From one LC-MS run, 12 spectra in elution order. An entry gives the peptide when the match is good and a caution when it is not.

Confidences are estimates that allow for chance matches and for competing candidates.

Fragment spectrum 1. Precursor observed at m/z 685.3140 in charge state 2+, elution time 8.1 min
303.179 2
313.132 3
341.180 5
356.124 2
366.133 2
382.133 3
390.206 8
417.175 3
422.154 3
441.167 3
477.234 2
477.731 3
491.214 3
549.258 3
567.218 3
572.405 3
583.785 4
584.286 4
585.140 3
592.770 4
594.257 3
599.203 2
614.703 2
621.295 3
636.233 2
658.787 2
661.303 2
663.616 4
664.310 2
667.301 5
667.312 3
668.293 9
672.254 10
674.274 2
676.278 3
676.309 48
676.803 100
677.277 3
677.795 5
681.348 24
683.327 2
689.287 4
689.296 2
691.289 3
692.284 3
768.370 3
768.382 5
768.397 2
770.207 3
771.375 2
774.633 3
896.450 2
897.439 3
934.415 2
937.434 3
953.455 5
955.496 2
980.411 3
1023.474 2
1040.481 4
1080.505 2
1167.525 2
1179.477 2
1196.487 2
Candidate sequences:
- QGSGSGQSPGHSQR (75%)
- something unlisted (25%)
Fragment ions:
303.179 2 y2
313.132 3 n/a
341.180 5 n/a
356.124 2 n/a
366.133 2 n/a
382.133 3 n/a
390.206 8 y3
417.175 3 b5
422.154 3 n/a
441.167 3 n/a
477.234 2 y9++
477.731 3 n/a
491.214 3 n/a
549.258 3 y11++
567.218 3 n/a
572.405 3 n/a
583.785 4 n/a
584.286 4 y5
585.140 3 n/a
592.770 4 y12++
594.257 3 n/a
599.203 2 n/a
614.703 2 n/a
621.295 3 y13++
636.233 2 n/a
658.787 2 n/a
661.303 2 n/a
663.616 4 n/a
664.310 2 y6-NH3
667.301 5 n/a
667.312 3 n/a
668.293 9 n/a
672.254 10 b8-NH3
674.274 2 n/a
676.278 3 n/a
676.309 48 parent-H2O++
676.803 100 parent-NH3++
677.277 3 n/a
677.795 5 n/a
681.348 24 y6
683.327 2 n/a
689.287 4 b8
689.296 2 n/a
691.289 3 n/a
692.284 3 n/a
768.370 3 y7
768.382 5 n/a
768.397 2 n/a
770.207 3 n/a
771.375 2 n/a
774.633 3 n/a
896.450 2 y8
897.439 3 n/a
934.415 2 n/a
937.434 3 n/a
953.455 5 y9
955.496 2 n/a
980.411 3 b11
1023.474 2 y10-NH3
1040.481 4 y10
1080.505 2 n/a
1167.525 2 y12-NH3
1179.477 2 n/a
1196.487 2 n/a

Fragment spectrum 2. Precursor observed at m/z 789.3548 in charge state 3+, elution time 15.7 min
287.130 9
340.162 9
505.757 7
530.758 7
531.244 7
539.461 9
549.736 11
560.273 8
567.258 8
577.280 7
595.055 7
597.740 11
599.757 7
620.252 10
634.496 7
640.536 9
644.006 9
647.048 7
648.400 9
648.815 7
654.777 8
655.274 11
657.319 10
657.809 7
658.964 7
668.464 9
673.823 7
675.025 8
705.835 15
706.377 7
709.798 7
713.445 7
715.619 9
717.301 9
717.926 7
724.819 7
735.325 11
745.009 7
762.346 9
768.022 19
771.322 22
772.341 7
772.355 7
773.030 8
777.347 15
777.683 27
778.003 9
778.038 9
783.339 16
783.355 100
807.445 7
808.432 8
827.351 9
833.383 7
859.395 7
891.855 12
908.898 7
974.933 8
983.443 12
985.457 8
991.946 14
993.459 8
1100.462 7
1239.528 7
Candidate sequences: no confident match

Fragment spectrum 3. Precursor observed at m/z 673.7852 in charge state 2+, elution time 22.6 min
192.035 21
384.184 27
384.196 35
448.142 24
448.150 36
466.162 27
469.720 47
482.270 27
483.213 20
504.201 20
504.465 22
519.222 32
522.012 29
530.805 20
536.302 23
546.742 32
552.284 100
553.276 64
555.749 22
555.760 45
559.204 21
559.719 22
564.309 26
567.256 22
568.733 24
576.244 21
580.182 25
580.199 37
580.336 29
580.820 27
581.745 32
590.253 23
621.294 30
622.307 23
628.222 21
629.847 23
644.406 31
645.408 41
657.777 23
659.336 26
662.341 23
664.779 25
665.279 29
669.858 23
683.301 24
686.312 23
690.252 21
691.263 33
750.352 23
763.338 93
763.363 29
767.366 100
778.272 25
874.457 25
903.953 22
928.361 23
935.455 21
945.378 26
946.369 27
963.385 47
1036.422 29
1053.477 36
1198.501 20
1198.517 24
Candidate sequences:
- APNTPASGANGDGSM (80%)
- something unlisted (20%)
Fragment ions:
192.035 21 n/a
384.184 27 b4
384.196 35 n/a
448.142 24 n/a
448.150 36 y5-H2O
466.162 27 y5
469.720 47 n/a
482.270 27 n/a
483.213 20 n/a
504.201 20 n/a
504.465 22 n/a
519.222 32 n/a
522.012 29 n/a
530.805 20 n/a
536.302 23 n/a
546.742 32 n/a
552.284 100 b6
553.276 64 n/a
555.749 22 n/a
555.760 45 n/a
559.204 21 n/a
559.719 22 n/a
564.309 26 n/a
567.256 22 n/a
568.733 24 n/a
576.244 21 n/a
580.182 25 n/a
580.199 37 y6
580.336 29 n/a
580.820 27 n/a
581.745 32 n/a
590.253 23 n/a
621.294 30 b7-H2O
622.307 23 n/a
628.222 21 n/a
629.847 23 n/a
644.406 31 n/a
645.408 41 n/a
657.777 23 n/a
659.336 26 n/a
662.341 23 n/a
664.779 25 parent-H2O++
665.279 29 parent-NH3++
669.858 23 n/a
683.301 24 n/a
686.312 23 n/a
690.252 21 y8-H2O
691.263 33 n/a
750.352 23 b9-NH3
763.338 93 n/a
763.363 29 n/a
767.366 100 b9
778.272 25 y9-NH3
874.457 25 n/a
903.953 22 n/a
928.361 23 n/a
935.455 21 n/a
945.378 26 y11-H2O
946.369 27 y11-NH3
963.385 47 y11
1036.422 29 b12-NH3
1053.477 36 b12
1198.501 20 n/a
1198.517 24 n/a

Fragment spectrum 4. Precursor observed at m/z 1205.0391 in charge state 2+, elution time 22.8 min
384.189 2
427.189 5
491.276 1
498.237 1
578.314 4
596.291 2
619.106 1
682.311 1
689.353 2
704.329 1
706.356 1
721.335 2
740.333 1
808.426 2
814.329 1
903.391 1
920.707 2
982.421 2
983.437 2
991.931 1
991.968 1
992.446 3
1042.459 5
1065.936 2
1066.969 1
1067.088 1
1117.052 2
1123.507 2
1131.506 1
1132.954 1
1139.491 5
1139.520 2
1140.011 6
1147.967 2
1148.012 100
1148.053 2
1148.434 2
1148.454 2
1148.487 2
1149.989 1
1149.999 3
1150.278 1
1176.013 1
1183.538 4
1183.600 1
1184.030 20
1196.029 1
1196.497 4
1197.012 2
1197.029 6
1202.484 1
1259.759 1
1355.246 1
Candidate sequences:
- [Carbamyl]-APNTPASGANGDGSM[Oxidation]SQTQSGSTVK (40%)
- something unlisted (60%)
Fragment ions:
384.189 2 n/a
427.189 5 b4
491.276 1 y5
498.237 1 n/a
578.314 4 y6
596.291 2 n/a
619.106 1 n/a
682.311 1 b7
689.353 2 y7-NH3
704.329 1 n/a
706.356 1 y7
721.335 2 b8-H2O
740.333 1 n/a
808.426 2 n/a
814.329 1 n/a
903.391 1 n/a
920.707 2 n/a
982.421 2 n/a
983.437 2 y21-NH3++
991.931 1 y21++
991.968 1 n/a
992.446 3 n/a
1042.459 5 y22++
1065.936 2 n/a
1066.969 1 n/a
1067.088 1 n/a
1117.052 2 n/a
1123.507 2 n/a
1131.506 1 n/a
1132.954 1 n/a
1139.491 5 y24-NH3++
1139.520 2 n/a
1140.011 6 n/a
1147.967 2 n/a
1148.012 100 y24++
1148.053 2 n/a
1148.434 2 n/a
1148.454 2 n/a
1148.487 2 n/a
1149.989 1 n/a
1149.999 3 n/a
1150.278 1 n/a
1176.013 1 n/a
1183.538 4 n/a
1183.600 1 n/a
1184.030 20 n/a
1196.029 1 parent-H2O++
1196.497 4 parent-NH3++
1197.012 2 n/a
1197.029 6 n/a
1202.484 1 n/a
1259.759 1 n/a
1355.246 1 n/a

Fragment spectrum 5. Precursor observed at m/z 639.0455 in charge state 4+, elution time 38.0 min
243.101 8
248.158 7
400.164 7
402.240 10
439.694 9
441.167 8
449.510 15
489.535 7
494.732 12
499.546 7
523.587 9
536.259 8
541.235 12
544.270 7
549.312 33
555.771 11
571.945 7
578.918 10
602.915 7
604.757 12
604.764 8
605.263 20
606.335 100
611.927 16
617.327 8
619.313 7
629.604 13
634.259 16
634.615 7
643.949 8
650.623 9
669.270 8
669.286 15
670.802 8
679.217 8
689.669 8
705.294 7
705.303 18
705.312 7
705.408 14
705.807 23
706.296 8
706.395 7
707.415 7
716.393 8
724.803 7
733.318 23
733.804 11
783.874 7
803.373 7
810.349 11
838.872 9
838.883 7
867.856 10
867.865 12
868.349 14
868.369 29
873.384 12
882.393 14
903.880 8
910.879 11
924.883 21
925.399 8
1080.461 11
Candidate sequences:
- SIEMHHE[Methyl]AMQEAGPGDNVGFNIR (45%)
- SIE[Methyl]MHHEAMQEAGPGDNVGFNIR (40%)
- something unlisted (15%)
Species: Candidatus Lokiarchaeum
Fragment ions, assuming the first:
243.101 8 n/a
248.158 7 n/a
400.164 7 n/a
402.240 10 y3
439.694 9 b7++
441.167 8 n/a
449.510 15 n/a
489.535 7 n/a
494.732 12 n/a
499.546 7 n/a
523.587 9 n/a
536.259 8 y10-NH3++
541.235 12 n/a
544.270 7 n/a
549.312 33 y4
555.771 11 n/a
571.945 7 n/a
578.918 10 b16+++
602.915 7 n/a
604.757 12 n/a
604.764 8 b10++
605.263 20 n/a
606.335 100 y5
611.927 16 n/a
617.327 8 n/a
619.313 7 n/a
629.604 13 n/a
634.259 16 n/a
634.615 7 n/a
643.949 8 n/a
650.623 9 n/a
669.270 8 n/a
669.286 15 b11++
670.802 8 n/a
679.217 8 n/a
689.669 8 n/a
705.294 7 n/a
705.303 18 n/a
705.312 7 n/a
705.408 14 y6
705.807 23 n/a
706.296 8 n/a
706.395 7 n/a
707.415 7 n/a
716.393 8 n/a
724.803 7 b13-NH3++
733.318 23 b13++
733.804 11 n/a
783.874 7 n/a
803.373 7 n/a
810.349 11 b15++
838.872 9 n/a
838.883 7 n/a
867.856 10 n/a
867.865 12 b16++
868.349 14 n/a
868.369 29 n/a
873.384 12 n/a
882.393 14 n/a
903.880 8 n/a
910.879 11 n/a
924.883 21 b17++
925.399 8 n/a
1080.461 11 b9

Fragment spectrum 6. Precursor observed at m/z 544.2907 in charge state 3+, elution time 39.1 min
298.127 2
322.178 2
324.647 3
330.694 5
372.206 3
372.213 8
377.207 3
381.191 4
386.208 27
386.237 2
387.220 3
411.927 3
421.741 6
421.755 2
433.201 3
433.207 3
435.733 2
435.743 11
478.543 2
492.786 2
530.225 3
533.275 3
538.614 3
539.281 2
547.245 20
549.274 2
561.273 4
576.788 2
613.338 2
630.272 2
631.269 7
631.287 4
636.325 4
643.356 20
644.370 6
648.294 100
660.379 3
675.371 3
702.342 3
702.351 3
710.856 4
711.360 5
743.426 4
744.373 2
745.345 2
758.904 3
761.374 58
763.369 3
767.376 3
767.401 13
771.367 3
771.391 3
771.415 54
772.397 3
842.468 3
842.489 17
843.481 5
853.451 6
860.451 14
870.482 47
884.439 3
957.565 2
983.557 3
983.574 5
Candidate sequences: unidentified

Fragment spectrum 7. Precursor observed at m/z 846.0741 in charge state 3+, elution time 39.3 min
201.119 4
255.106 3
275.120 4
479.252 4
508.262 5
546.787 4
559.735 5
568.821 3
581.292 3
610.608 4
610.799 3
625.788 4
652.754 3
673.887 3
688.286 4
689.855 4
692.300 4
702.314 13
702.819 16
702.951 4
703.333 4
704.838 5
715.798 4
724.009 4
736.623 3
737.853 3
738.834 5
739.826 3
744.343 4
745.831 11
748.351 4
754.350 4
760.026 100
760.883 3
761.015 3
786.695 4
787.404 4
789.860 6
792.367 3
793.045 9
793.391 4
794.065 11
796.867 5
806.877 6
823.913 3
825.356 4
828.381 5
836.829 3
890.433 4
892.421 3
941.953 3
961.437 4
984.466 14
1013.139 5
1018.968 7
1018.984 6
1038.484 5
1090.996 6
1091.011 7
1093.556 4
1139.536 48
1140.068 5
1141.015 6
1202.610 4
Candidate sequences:
- SAVPSGASTGEAEAVELRDGGDAFGGK via the M+1 peak (60%)
- something unlisted (40%)
Fragment ions:
201.119 4 n/a
255.106 3 n/a
275.120 4 n/a
479.252 4 n/a
508.262 5 n/a
546.787 4 n/a
559.735 5 n/a
568.821 3 n/a
581.292 3 n/a
610.608 4 n/a
610.799 3 n/a
625.788 4 n/a
652.754 3 n/a
673.887 3 n/a
688.286 4 n/a
689.855 4 n/a
692.300 4 n/a
702.314 13 n/a
702.819 16 n/a
702.951 4 n/a
703.333 4 n/a
704.838 5 n/a
715.798 4 n/a
724.009 4 n/a
736.623 3 n/a
737.853 3 n/a
738.834 5 n/a
739.826 3 n/a
744.343 4 n/a
745.831 11 n/a
748.351 4 n/a
754.350 4 n/a
760.026 100 y24+++
760.883 3 y15++
761.015 3 n/a
786.695 4 n/a
787.404 4 n/a
789.860 6 n/a
792.367 3 n/a
793.045 9 n/a
793.391 4 n/a
794.065 11 n/a
796.867 5 n/a
806.877 6 n/a
823.913 3 n/a
825.356 4 n/a
828.381 5 n/a
836.829 3 n/a
890.433 4 n/a
892.421 3 n/a
941.953 3 n/a
961.437 4 n/a
984.466 14 n/a
1013.139 5 n/a
1018.968 7 n/a
1018.984 6 y21++
1038.484 5 y22-H2O++
1090.996 6 n/a
1091.011 7 y23++
1093.556 4 n/a
1139.536 48 y24++
1140.068 5 n/a
1141.015 6 n/a
1202.610 4 n/a

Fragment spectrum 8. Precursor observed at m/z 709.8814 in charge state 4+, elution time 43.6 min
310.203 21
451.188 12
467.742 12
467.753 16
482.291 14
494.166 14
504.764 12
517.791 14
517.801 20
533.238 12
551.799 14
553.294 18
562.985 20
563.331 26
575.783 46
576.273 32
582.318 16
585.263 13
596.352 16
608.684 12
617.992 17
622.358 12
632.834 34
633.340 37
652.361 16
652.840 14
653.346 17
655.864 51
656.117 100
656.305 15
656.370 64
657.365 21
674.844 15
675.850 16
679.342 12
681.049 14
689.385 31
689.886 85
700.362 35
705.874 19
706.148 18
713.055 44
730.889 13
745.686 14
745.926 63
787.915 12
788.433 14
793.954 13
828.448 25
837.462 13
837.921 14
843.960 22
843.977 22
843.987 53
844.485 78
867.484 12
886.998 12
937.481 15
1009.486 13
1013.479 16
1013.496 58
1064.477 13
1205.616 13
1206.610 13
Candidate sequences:
- TDLRVDPSEHPVLLTEAPLNPRPNR (90%)
PTMs: none | Calculated monoisotopic mass: 2835.4991 Da | Species: Candidatus Lokiarchaeum | Specificity: one end was not made by the enzyme
Fragment ions:
310.203 21 n/a
451.188 12 n/a
467.742 12 n/a
467.753 16 n/a
482.291 14 n/a
494.166 14 n/a
504.764 12 n/a
517.791 14 n/a
517.801 20 y9++
533.238 12 n/a
551.799 14 n/a
553.294 18 n/a
562.985 20 y15+++
563.331 26 n/a
575.783 46 b10++
576.273 32 n/a
582.318 16 y10++
585.263 13 n/a
596.352 16 n/a
608.684 12 y16+++
617.992 17 n/a
622.358 12 n/a
632.834 34 y11++
633.340 37 y11++ isotope
652.361 16 n/a
652.840 14 n/a
653.346 17 n/a
655.864 51 y23++++
656.117 100 y23++++ isotope
656.305 15 n/a
656.370 64 y23++++ 2nd isotope
657.365 21 n/a
674.844 15 n/a
675.850 16 n/a
679.342 12 n/a
681.049 14 n/a
689.385 31 y12++
689.886 85 n/a
700.362 35 b6
705.874 19 n/a
706.148 18 n/a
713.055 44 y19+++
730.889 13 n/a
745.686 14 n/a
745.926 63 y13++
787.915 12 n/a
788.433 14 n/a
793.954 13 n/a
828.448 25 b15-H2O++
837.462 13 b15++
837.921 14 n/a
843.960 22 n/a
843.977 22 n/a
843.987 53 y15++
844.485 78 y15++ isotope
867.484 12 n/a
886.998 12 n/a
937.481 15 b17++
1009.486 13 n/a
1013.479 16 n/a
1013.496 58 b9
1064.477 13 n/a
1205.616 13 n/a
1206.610 13 n/a

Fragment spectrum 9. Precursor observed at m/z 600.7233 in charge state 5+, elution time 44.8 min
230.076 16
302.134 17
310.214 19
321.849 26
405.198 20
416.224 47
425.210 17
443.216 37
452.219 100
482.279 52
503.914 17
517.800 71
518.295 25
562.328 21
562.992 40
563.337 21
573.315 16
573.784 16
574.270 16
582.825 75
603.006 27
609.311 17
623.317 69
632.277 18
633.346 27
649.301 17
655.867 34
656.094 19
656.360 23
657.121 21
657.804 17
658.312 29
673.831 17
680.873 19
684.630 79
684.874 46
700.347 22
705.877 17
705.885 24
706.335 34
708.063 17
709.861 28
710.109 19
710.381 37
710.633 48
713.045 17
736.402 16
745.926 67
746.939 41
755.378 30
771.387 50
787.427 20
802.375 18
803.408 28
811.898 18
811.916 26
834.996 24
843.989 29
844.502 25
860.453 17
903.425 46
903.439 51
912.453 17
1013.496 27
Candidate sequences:
- YTDLRVDPSEHPVLLTEAPLNPRPNR (60%)
- something unlisted (40%)
Fragment ions:
230.076 16 n/a
302.134 17 int. TEA
310.214 19 int. PVL
321.849 26 y8+++
405.198 20 n/a
416.224 47 n/a
425.210 17 n/a
443.216 37 n/a
452.219 100 n/a
482.279 52 y8++
503.914 17 b13+++
517.800 71 y9++
518.295 25 n/a
562.328 21 n/a
562.992 40 y15+++
563.337 21 n/a
573.315 16 y10-H2O++
573.784 16 n/a
574.270 16 n/a
582.825 75 n/a
603.006 27 n/a
609.311 17 n/a
623.317 69 n/a
632.277 18 n/a
633.346 27 n/a
649.301 17 n/a
655.867 34 n/a
656.094 19 n/a
656.360 23 n/a
657.121 21 n/a
657.804 17 n/a
658.312 29 n/a
673.831 17 n/a
680.873 19 y12-NH3++
684.630 79 n/a
684.874 46 n/a
700.347 22 n/a
705.877 17 n/a
705.885 24 n/a
706.335 34 n/a
708.063 17 n/a
709.861 28 n/a
710.109 19 n/a
710.381 37 n/a
710.633 48 n/a
713.045 17 y19+++
736.402 16 n/a
745.926 67 y13++
746.939 41 n/a
755.378 30 b13++
771.387 50 n/a
787.427 20 n/a
802.375 18 n/a
803.408 28 b14-NH3++
811.898 18 n/a
811.916 26 b14++
834.996 24 y15-H2O++
843.989 29 y15++
844.502 25 n/a
860.453 17 n/a
903.425 46 n/a
903.439 51 n/a
912.453 17 n/a
1013.496 27 n/a

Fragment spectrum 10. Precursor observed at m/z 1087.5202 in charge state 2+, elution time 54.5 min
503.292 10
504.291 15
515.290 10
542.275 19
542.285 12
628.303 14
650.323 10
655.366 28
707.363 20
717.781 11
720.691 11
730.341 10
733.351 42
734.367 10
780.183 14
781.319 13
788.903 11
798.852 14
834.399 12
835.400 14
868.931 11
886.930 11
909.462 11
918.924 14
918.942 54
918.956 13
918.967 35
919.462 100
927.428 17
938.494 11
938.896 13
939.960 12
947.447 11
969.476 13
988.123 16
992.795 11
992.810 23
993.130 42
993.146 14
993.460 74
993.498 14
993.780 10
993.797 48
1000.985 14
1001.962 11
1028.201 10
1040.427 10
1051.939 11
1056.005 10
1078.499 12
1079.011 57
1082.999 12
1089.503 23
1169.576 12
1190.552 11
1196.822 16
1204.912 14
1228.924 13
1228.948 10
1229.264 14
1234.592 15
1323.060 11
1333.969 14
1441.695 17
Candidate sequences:
- SSYPGQITGNM[Oxidation]ICVGFLEGGK (40%)
- something unlisted (60%)
Fragment ions:
503.292 10 y5
504.291 15 n/a
515.290 10 n/a
542.275 19 n/a
542.285 12 n/a
628.303 14 n/a
650.323 10 n/a
655.366 28 n/a
707.363 20 y7
717.781 11 n/a
720.691 11 n/a
730.341 10 n/a
733.351 42 b7
734.367 10 n/a
780.183 14 n/a
781.319 13 n/a
788.903 11 n/a
798.852 14 n/a
834.399 12 b8
835.400 14 n/a
868.931 11 n/a
886.930 11 n/a
909.462 11 y9
918.924 14 n/a
918.942 54 n/a
918.956 13 y18++
918.967 35 n/a
919.462 100 n/a
927.428 17 n/a
938.494 11 n/a
938.896 13 n/a
939.960 12 n/a
947.447 11 n/a
969.476 13 n/a
988.123 16 n/a
992.795 11 n/a
992.810 23 n/a
993.130 42 n/a
993.146 14 n/a
993.460 74 n/a
993.498 14 n/a
993.780 10 n/a
993.797 48 n/a
1000.985 14 n/a
1001.962 11 n/a
1028.201 10 n/a
1040.427 10 n/a
1051.939 11 n/a
1056.005 10 n/a
1078.499 12 parent-H2O++
1079.011 57 parent-NH3++
1082.999 12 n/a
1089.503 23 n/a
1169.576 12 y11
1190.552 11 n/a
1196.822 16 n/a
1204.912 14 n/a
1228.924 13 n/a
1228.948 10 n/a
1229.264 14 n/a
1234.592 15 n/a
1323.060 11 n/a
1333.969 14 n/a
1441.695 17 y14

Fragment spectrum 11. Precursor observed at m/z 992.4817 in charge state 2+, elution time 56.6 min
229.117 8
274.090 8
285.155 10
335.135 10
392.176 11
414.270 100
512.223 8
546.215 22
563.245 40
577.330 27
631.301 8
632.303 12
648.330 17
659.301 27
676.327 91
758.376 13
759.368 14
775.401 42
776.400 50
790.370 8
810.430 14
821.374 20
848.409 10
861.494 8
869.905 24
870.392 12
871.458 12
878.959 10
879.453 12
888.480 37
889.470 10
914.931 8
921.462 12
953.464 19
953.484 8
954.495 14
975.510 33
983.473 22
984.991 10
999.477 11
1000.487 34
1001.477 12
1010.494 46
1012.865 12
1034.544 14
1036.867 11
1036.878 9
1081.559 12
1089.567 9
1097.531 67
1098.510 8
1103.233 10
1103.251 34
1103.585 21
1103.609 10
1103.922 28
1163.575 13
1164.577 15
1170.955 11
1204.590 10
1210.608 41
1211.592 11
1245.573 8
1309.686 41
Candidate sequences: unknown

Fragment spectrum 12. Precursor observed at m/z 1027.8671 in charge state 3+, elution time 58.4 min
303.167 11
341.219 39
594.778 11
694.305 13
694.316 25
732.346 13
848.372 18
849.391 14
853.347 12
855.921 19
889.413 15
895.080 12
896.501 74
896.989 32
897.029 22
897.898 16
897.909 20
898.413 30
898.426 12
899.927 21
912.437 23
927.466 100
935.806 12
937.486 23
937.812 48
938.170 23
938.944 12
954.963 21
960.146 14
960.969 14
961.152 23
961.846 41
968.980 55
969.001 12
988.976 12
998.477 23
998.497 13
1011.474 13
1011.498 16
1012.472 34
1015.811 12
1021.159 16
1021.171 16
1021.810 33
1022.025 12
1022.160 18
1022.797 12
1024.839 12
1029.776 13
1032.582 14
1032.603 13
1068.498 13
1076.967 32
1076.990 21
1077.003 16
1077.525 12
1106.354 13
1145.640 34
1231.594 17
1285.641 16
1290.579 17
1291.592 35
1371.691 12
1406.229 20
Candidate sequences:
- TVAPSTC[Carbamidomethyl]SKPTC[Carbamidomethyl]PPPELLGGPSVFIFPPK (55%)
- something unlisted (45%)
Fragment ions:
303.167 11 n/a
341.219 39 y3
594.778 11 n/a
694.305 13 n/a
694.316 25 b13++
732.346 13 n/a
848.372 18 n/a
849.391 14 n/a
853.347 12 n/a
855.921 19 n/a
889.413 15 n/a
895.080 12 n/a
896.501 74 y17++
896.989 32 n/a
897.029 22 n/a
897.898 16 n/a
897.909 20 n/a
898.413 30 n/a
898.426 12 n/a
899.927 21 n/a
912.437 23 b17++
927.466 100 n/a
935.806 12 n/a
937.486 23 y26+++
937.812 48 y26+++ isotope
938.170 23 n/a
938.944 12 n/a
954.963 21 n/a
960.146 14 n/a
960.969 14 n/a
961.152 23 n/a
961.846 41 n/a
968.980 55 b18++
969.001 12 n/a
988.976 12 b19-NH3++
998.477 23 n/a
998.497 13 n/a
1011.474 13 n/a
1011.498 16 b10-H2O
1012.472 34 b10-NH3
1015.811 12 n/a
1021.159 16 n/a
1021.171 16 n/a
1021.810 33 n/a
1022.025 12 n/a
1022.160 18 n/a
1022.797 12 n/a
1024.839 12 n/a
1029.776 13 n/a
1032.582 14 n/a
1032.603 13 n/a
1068.498 13 n/a
1076.967 32 n/a
1076.990 21 n/a
1077.003 16 n/a
1077.525 12 n/a
1106.354 13 n/a
1145.640 34 y11
1231.594 17 n/a
1285.641 16 n/a
1290.579 17 b12
1291.592 35 n/a
1371.691 12 n/a
1406.229 20 n/a

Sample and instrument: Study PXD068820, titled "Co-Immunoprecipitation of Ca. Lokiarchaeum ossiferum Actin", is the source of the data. The sample was obtained from Candidatus Lokiarchaeum ossiferum. The study asks which proteins interact with the archaeal actin homologue (Lokiactin) in the Asgard archaeon Candidatus Lokiarchaeum ossiferum, as part of work on actin-dependent protrusion dynamics and crawling motility. Formaldehyde-crosslinked enrichment cultures were lysed, and Lokiactin complexes were immunoprecipitated with an anti-Lokiactin antibody, with IgG beads as the negative control, in replicate pull-downs. The sample: material: formaldehyde-crosslinked cell lysate; treatment: anti-Lokiactin antibody pull-down; extract: immunoprecipitation, on-bead digest. Protease: trypsin. Instrument of acquisition: timsTOF HT.